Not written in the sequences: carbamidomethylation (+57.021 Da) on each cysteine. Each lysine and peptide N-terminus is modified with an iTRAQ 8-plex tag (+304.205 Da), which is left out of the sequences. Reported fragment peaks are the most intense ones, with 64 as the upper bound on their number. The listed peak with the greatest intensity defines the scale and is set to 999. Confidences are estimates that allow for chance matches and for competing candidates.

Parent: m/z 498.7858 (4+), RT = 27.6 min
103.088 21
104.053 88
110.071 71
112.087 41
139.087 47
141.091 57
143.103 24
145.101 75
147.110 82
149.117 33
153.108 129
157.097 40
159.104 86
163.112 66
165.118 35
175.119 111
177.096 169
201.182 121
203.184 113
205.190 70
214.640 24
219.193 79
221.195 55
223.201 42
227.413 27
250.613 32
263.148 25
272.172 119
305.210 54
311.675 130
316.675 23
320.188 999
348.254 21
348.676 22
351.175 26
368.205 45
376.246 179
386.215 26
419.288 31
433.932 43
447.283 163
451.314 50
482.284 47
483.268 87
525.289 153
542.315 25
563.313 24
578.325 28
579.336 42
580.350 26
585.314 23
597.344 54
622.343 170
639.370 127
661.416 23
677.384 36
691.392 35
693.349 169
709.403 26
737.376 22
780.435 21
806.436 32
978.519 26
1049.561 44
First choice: AAMDLKDPNRPR (99%)
Precursor error: -2.8 ppm
Protein's organism: Capra hircus
Precursor neutral mass: 1991.114 Da
Marked peaks: immonium M = 104.05 | immonium R-NH3 = 112.09 | y1 = 175.12 | y3 2+ = 214.64 | y4-NH3 2+ = 263.15 | y2 = 272.17 | intact tag = 305.21 | y5-NH3 2+ = 311.68 | y5 2+ = 320.19 | a1 = 348.25 | int(PNR) = 368.21 | b1 = 376.25 | a2 = 419.29 | y8 3+ = 433.93 | b2 = 447.28 | y4-NH3 = 525.29 | y4 = 542.32 | b3 = 578.33 | y5-NH3 = 622.34 | y5 = 639.37 | int(DLK) = 661.42 | b7 2+ = 677.38 | b4 = 693.35 | y6-NH3 = 737.38 | b5 = 806.44

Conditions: The sample under study is from Capra hircus. The study compares ovarian protein abundance between prepubertal and pubertal goats of an indigenous breed to find proteins linked to puberty onset. Left ovaries from three prepubertal and three pubertal goats were labelled with iTRAQ, pooled and analysed together by LC-MS/MS. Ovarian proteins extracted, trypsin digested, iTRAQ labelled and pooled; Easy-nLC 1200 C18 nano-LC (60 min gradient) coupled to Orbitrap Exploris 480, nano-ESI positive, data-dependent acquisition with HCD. The sample: strain: Anhui white goat; material: ovary; itraq mix: prepubertal and pubertal ovaries. Digest: trypsin.